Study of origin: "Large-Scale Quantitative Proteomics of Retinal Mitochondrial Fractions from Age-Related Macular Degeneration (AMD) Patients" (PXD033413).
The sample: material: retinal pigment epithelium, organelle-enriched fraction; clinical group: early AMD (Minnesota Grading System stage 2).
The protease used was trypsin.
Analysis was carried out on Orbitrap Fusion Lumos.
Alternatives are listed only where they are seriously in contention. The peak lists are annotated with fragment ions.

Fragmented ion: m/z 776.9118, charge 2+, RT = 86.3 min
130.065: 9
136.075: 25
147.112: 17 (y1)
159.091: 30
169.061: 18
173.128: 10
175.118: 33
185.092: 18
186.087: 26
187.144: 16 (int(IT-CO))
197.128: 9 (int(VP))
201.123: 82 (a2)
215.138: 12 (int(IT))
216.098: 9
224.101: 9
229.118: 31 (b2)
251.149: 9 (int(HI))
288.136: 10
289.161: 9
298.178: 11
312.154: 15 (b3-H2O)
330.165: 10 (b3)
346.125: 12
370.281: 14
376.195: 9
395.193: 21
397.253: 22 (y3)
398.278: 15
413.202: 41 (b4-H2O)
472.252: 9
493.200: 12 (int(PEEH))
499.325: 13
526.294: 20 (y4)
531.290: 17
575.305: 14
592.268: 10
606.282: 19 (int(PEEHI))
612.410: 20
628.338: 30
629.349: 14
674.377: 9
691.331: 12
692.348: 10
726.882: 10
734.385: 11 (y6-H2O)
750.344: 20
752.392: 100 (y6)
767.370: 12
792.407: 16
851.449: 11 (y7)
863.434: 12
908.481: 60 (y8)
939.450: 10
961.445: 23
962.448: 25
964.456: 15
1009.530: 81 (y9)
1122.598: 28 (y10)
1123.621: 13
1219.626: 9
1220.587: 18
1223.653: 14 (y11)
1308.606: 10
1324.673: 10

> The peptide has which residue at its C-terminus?
Lysine, written K.

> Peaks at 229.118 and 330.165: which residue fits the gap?
Observed 101.047, residue mass 101.048, matched to threonine (T).

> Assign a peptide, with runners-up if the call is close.
DITTLTGVPEEHIK (0.99)